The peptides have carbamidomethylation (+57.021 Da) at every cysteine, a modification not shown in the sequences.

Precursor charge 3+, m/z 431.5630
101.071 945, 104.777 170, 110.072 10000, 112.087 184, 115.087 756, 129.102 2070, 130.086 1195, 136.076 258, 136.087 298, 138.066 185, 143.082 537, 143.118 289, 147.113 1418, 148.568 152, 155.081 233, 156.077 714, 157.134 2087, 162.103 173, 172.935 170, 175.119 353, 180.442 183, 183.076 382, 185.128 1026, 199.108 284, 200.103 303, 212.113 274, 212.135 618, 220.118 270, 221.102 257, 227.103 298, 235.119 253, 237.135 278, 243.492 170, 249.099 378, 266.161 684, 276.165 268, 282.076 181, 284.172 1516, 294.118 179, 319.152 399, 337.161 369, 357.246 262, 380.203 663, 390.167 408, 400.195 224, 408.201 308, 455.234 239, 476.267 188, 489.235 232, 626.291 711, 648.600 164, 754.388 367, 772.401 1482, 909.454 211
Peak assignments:
m/z 147.113: y1 +K
m/z 284.172: y2 +H
m/z 772.401: y6
m/z 909.454: y7 +H
m/z 455.234: y7++
m/z 185.128: b2 +LA
m/z 129.102: y1-H2O
m/z 130.086: y1-NH3
m/z 266.161: y2-H2O
m/z 754.388: y6-H2O
m/z 157.134: a2
m/z 115.087: internal AA-CO
m/z 143.082: internal AA
m/z 199.108: internal PE-CO
m/z 200.103: internal AQ
m/z 227.103: internal PE
m/z 235.119: internal HP
m/z 237.135: internal VH
m/z 337.161: internal AQH
m/z 390.167: internal PEY
m/z 400.195: internal YVH
m/z 408.201: internal AAQH
m/z 489.235: internal PEYV
m/z 626.291: internal PEYVH
m/z 101.071: immonium Q
m/z 110.072: immonium H
m/z 136.076: immonium Y
Hits: {"LAAQHPEYVHK": "98%"}
Mods: none
Elemental formula: C59H89N17O16
Calculated monoisotopic mass: 1291.6673 Da
Mass error: -0.1 ppm
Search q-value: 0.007
Taxon: Cupriavidus necator

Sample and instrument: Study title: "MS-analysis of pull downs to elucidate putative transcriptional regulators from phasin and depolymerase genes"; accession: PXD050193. Sampled organism(s): Cupriavidus necator H16. Promoter pull-down assays with crude protein extracts of a Ralstonia eutropha (Cupriavidus necator) H16-derived PHA copolymer-producing strain were used to find putative transcriptional regulators of the phasin gene phaP1 and the depolymerase genes phaZ3 and phaZ5. Extracts came from the growth phase (24 h, basal PHA) and the PHA-accumulation phase (72 h) on canola oil. Recorded for this sample: strain: Re2058/pCB113 (derived from H16); material: promoter pull-down eluate from crude protein extract; medium: mineral salts medium with canola oil and urea; treatment: promoter DNA pull-down. Protein digestion was performed with trypsin. The mass spectrometer was Q Exactive HF. Fragment peaks have been charge-reduced to 1+ wherever their charge could be determined.